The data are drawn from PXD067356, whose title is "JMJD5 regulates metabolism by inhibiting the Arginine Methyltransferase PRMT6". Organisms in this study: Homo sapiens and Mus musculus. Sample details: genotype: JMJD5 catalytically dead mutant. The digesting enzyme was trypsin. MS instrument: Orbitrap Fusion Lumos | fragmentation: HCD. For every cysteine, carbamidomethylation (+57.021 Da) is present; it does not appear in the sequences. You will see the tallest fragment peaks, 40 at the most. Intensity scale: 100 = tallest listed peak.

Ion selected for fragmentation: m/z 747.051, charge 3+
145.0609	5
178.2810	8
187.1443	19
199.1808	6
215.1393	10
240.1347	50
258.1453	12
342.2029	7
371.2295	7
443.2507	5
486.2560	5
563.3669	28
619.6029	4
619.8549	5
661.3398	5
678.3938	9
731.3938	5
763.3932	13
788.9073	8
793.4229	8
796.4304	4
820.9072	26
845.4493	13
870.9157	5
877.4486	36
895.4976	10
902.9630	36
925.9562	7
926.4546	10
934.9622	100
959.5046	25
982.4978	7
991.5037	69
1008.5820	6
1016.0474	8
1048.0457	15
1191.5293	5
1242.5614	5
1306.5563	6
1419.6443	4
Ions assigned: {"563.3669": "y4", "678.3938": "y5", "793.4229": "y6", "763.3932": "y12(2+)", "820.9072": "y13(2+)", "877.4486": "y14(2+)", "934.9622": "y15(2+)", "991.5037": "y16(2+)", "661.3398": "y16(3+)", "1048.0457": "y17(2+)", "145.0609": "b1", "258.1453": "b2", "371.2295": "b3", "486.2560": "b4", "731.3938": "y12-CH4SO(2+)", "788.9073": "y13-CH4SO(2+)", "845.4493": "y14-CH4SO(2+)", "902.9630": "y15-CH4SO(2+)", "925.9562": "y15-H2O(2+)", "926.4546": "y15-NH3(2+)", "959.5046": "y16-CH4SO(2+)", "982.4978": "y16-H2O(2+)", "1016.0474": "y17-CH4SO(2+)", "240.1347": "b2-H2O", "187.1443": "internal TL-CO", "215.1393": "internal TL", "342.2029": "internal LLD"}
Peptide candidates:
1. [+43.0058]-TLLDIDNTRM[+15.9949]TLDDFRIK	0.90
Modified residues: carbamylation on the N-terminus and oxidation on M10
Elemental formula: C95H159N27O33S
Calculated monoisotopic mass: 2238.1314 Da
Bond coverage: 9 of 17
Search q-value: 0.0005
From protein: Keratin, type I cytoskeletal 9 (KRT9, P35527)
Species: Homo sapiens
Observed mass: 2238.131 Da
Order not shown by the fragments: N7-L12, F15-K18